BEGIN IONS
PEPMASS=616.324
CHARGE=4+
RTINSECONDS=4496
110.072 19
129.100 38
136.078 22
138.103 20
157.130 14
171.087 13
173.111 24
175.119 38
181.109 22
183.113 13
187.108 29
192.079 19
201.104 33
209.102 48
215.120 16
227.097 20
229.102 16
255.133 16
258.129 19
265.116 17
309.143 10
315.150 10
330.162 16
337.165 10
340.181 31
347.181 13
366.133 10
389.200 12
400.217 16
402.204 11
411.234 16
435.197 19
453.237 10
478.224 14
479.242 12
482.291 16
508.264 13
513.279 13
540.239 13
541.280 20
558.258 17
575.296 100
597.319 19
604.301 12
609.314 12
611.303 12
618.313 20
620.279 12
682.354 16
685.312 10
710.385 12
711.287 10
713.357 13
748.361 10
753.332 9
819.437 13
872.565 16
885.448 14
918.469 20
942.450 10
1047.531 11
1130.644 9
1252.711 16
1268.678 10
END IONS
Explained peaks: 175.119 = y1 +R | 575.296 = y5 | 209.102 = b2 +AH | 435.197 = b4 +PE | 748.361 = b7 +LAE | 918.469 = b9 +AV | 330.162 = y6-NH3^2+ | 885.448 = b17-NH3^2+ | 181.109 = a2 | 611.303 = internal PELAEA | 110.072 = imm H
Match: AHPELAEAVAKELDVNVTPMTAR, probability 90%
PTMs: none; Elemental formula: C106H176N30O35S; Calculated mass: 2461.2635 Da; Intensity explained: 28%; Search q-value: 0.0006; Protein: Ribose-phosphate pyrophosphokinase (prs, Q8NRU9); Protein positions: 19-41; Measured neutral mass: 2461.267 Da

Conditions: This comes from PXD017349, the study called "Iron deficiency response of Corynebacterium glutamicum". The sample under study is from Corynebacterium glutamicum ATCC 13032. Experimental condition: strain: ATCC 13032; genotype: wild type; material: cells; medium: glucose minimal medium; time: late exponential phase; treatment: regular iron; dose: 36 µM iron. The proteins were cleaved with trypsin. Which instrument? TripleTOF 6600.